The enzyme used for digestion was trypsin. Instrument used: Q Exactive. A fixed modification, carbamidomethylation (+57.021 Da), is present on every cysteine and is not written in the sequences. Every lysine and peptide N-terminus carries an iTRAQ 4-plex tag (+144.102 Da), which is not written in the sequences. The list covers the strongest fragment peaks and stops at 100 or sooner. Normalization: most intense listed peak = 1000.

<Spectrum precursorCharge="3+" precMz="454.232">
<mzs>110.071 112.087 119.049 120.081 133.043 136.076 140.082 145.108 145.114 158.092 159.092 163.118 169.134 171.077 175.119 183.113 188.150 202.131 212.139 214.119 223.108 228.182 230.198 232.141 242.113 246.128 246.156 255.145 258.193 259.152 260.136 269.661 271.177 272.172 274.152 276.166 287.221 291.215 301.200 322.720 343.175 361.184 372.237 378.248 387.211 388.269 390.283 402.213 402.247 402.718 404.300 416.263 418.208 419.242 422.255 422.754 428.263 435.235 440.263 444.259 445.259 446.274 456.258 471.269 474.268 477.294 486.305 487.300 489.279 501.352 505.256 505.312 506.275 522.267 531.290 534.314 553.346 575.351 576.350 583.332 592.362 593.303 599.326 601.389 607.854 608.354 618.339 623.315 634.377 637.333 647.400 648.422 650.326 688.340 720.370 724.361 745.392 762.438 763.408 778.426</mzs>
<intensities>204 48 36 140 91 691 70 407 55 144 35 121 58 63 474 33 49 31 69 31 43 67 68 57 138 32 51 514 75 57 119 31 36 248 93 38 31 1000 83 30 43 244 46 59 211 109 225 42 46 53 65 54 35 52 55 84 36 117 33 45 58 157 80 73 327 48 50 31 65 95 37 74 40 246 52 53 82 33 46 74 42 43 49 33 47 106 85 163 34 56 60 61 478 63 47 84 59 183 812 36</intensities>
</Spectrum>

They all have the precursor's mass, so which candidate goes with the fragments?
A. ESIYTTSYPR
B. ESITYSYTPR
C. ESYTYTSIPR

Choice A (ESIYTTSYPR).

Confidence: firm, 99%
What each peak is: [(112.087, "immonium R-NH3"), (136.076, "immonium Y"), (145.108, "tag ion"), (158.092, "y1-NH3"), (175.119, "y1"), (246.156, "a1"), (255.145, "y2-NH3"), (272.172, "y2"), (274.152, "b1"), (343.175, "b2-H2O"), (361.184, "b2"), (418.208, "y3-NH3"), (435.235, "y3"), (446.274, "a3"), (456.258, "b3-H2O"), (474.268, "b3"), (522.267, "y4"), (623.315, "y5"), (637.333, "b4"), (720.370, "b5-H2O"), (724.361, "y6")]